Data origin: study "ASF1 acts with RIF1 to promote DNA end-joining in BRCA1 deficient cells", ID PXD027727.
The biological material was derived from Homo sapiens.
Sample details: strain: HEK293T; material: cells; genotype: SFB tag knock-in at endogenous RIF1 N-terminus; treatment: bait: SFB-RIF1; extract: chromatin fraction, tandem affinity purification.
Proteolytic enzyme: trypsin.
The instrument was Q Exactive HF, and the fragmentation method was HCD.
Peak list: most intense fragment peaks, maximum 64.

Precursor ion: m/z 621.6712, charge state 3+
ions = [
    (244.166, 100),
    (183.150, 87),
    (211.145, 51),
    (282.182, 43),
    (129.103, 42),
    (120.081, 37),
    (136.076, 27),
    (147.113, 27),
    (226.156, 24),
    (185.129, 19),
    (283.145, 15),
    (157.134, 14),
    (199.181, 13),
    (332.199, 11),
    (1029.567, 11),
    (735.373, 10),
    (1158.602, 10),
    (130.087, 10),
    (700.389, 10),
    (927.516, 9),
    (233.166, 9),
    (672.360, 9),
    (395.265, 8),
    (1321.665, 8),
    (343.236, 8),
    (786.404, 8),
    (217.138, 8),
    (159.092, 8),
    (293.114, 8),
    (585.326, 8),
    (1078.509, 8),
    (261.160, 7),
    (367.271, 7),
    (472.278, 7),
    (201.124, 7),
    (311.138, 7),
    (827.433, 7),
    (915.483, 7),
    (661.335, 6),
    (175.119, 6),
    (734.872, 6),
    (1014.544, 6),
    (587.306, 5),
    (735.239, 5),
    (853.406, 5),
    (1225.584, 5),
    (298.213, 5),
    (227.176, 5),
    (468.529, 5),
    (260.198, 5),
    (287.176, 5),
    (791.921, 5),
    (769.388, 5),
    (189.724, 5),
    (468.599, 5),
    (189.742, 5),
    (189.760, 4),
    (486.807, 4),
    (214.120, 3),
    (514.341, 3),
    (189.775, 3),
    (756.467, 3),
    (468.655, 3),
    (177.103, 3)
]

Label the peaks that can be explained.
y1 +K = 147.113, y2 +P = 244.166, y3 +V = 343.236, y4 +E = 472.278, y5 +D = 587.306, y6 +L = 700.389, y9 +NSK = 1029.567, y10 +E = 1158.602, y11 +Y = 1321.665, y11^2 = 661.335, y12^2 +F = 734.872, b2 +PL = 211.145, b3 +A = 282.182, b4 +L = 395.265, y1-H2O = 129.103, y1-NH3 = 130.087, y2-H2O = 226.156, a2 = 183.150, a4 = 367.271, int(LA-CO) = 157.134, int(LA) = 185.129, int(LF-CO) = 233.166, int(LF) = 261.160, int(FY-CO) = 283.145, int(YE) = 293.114, int(LAL) = 298.213, int(FY) = 311.138, int(ALF) = 332.199, Imm-F = 120.081, Imm-Y = 136.076

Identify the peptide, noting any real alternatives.
* PLALFYENSKLDEVPK (secure, 99%)

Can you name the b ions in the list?
b2, b3 and b4.

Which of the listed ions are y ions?
y1, y2, y3, y4, y5, y6, y9, y10, y11 and y12.